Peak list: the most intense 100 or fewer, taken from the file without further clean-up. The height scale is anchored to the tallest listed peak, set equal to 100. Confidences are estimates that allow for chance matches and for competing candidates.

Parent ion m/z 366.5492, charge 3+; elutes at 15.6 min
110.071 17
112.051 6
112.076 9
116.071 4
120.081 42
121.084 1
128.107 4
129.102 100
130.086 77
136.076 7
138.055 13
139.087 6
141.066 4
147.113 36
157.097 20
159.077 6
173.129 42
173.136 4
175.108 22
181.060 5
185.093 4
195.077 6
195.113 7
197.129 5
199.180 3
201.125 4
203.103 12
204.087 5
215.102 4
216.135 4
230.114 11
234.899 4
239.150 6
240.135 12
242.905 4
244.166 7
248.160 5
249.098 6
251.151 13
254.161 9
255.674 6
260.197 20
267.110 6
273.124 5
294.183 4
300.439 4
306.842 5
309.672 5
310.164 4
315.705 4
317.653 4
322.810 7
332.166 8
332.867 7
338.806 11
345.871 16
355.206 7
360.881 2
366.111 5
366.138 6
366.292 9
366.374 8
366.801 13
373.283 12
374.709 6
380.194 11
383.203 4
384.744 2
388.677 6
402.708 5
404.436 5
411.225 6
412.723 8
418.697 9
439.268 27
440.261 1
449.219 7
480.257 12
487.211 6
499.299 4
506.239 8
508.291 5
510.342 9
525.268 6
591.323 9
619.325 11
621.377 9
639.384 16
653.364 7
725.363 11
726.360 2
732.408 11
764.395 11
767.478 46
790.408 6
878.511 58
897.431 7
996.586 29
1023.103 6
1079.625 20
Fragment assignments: immonium H at 110.071; y1-H2O at 129.102; y1-NH3 at 130.086; y1 at 147.113; a2 at 175.108; b2-H2O at 185.093; b2 at 203.103; y4²⁺ at 255.674; y2 at 260.197; y8³⁺ at 332.867; y3 at 373.283; internal-EHL at 380.194; y7-H2O²⁺ at 439.268; internal-KEHL at 508.291; y4 at 510.342; y5-H2O at 621.377; y5 at 639.384; b6 at 725.363; b6 M+1 at 726.360; y6 at 767.478; y7-NH3 at 878.511; y8 at 996.586
Suggested sequence: TTQKEHLLK (high)
Monoisotopic mass: 1096.6241 Da; Error: +1.6 ppm; Explained intensity: 47%; Bond coverage: 8 of 8; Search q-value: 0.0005; Protein match: WD repeat-containing protein 1 (WDR1, O75083)
Further peaks fit a co-eluting peptide: TVDEKNYTK (3+), giving b2 at 201.125; y2 at 248.160; y3 at 411.225; y4 at 525.268; y5 at 653.364; y7 at 897.431

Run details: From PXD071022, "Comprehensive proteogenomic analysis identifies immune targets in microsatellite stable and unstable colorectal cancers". Species sampled: Homo sapiens. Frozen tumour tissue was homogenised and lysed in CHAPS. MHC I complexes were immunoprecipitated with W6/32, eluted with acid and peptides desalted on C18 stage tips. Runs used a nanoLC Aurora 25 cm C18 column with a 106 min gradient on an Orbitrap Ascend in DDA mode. Experimental condition: material: primary tumor tissue (colon); clinical group: gastrointestinal stromal tumor; extract: HLA class I peptides (W6/32 immunoprecipitation). No protease digestion was performed before the peptides were measured. Data were collected on Orbitrap Ascend.